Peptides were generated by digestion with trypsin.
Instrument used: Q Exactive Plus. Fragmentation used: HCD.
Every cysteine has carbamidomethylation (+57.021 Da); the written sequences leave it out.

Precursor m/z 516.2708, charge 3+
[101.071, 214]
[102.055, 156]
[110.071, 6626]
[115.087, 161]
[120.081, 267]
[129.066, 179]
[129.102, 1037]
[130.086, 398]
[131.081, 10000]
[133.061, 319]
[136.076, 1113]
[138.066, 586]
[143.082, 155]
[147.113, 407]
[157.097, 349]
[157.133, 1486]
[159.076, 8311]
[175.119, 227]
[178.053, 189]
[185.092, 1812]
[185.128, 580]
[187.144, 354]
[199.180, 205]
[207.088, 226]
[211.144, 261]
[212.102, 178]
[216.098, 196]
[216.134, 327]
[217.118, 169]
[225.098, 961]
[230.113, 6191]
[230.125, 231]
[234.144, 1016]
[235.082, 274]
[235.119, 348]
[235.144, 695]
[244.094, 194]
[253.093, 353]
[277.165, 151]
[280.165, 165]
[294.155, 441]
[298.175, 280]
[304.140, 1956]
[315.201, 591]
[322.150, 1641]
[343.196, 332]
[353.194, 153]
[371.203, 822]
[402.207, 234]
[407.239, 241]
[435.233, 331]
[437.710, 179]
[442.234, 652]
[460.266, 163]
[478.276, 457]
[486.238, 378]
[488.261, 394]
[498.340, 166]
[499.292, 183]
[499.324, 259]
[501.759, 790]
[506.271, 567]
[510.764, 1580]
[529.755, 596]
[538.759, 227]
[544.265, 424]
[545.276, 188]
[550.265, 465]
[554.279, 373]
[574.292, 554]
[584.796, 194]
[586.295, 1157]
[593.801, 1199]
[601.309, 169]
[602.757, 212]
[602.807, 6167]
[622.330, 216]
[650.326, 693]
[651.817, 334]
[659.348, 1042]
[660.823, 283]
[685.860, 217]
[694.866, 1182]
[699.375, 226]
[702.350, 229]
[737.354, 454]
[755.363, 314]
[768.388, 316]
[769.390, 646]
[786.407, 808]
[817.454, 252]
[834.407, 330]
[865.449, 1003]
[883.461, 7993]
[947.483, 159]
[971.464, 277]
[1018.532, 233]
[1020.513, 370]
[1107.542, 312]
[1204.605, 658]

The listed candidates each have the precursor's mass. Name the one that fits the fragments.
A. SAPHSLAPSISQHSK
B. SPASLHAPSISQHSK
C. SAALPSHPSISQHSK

Answer: C

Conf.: 0.99
Annotated peaks: a2 = 131.081 | b2 = 159.076 | y8 = 883.461 | imm. H = 110.071 | b3 = 230.113 | y11++ = 602.807 | internal PSH-H2O = 304.140 | internal PS = 185.092 | internal PSH = 322.150 | y9++ = 510.764 | internal AL-CO = 157.133 | y11-H2O++ = 593.801 | y13++ = 694.866 | y5 = 586.295 | y12++ = 659.348 | y1-H2O = 129.102 | y2 = 234.144 | y8-H2O = 865.449 | internal SH = 225.098 | y3 = 371.203 | y7 = 786.407 | y9-H2O++ = 501.759 | internal PSISQH = 650.326 | y11 = 1204.605 | y8++ = 442.234 | a4 = 315.201 | internal AL = 185.128 | y1 = 147.113 | y1-NH3 = 130.086 | y10++ = 554.279 | y9 = 1020.513 | internal PS-CO = 157.097 | internal HP = 235.119 | b4 = 343.196 | internal LPSH = 435.233 | y2-H2O = 216.134 | internal LPS = 298.175 | internal LP = 211.144 | y6 = 699.375 | internal SH-H2O = 207.088 | y13-H2O++ = 685.860 | imm. Q = 101.071 | internal SQ = 216.098 | y10-H2O++ = 545.276 | b3-H2O = 212.102 | y2-NH3 = 217.118 | internal LPS-H2O = 280.165 | internal AA-CO = 115.087 | internal AA = 143.082 | y3-H2O = 353.194